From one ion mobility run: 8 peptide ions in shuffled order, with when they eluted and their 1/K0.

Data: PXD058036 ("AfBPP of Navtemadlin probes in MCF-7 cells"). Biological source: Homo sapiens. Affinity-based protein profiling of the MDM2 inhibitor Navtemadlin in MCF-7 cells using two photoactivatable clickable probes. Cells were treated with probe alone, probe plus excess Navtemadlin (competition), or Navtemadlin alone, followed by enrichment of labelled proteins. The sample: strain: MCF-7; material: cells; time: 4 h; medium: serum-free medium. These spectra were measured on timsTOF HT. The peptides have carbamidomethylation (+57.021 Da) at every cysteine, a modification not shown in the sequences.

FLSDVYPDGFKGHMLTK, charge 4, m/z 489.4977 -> 1/K0 0.867, RT 13.1 min
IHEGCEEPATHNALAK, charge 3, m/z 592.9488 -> 1/K0 0.856, RT 4.2 min
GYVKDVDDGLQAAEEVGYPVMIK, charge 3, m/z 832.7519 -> 1/K0 0.945, RT 16.9 min
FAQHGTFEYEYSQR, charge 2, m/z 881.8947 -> 1/K0 1.081, RT 7.7 min
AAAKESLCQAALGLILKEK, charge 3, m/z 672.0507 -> 1/K0 0.922, RT 16.8 min
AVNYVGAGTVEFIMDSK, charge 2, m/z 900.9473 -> 1/K0 1.106, RT 20.3 min
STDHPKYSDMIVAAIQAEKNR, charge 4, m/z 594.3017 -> 1/K0 0.879, RT 13.9 min
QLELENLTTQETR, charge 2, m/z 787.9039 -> 1/K0 1.023, RT 11.8 min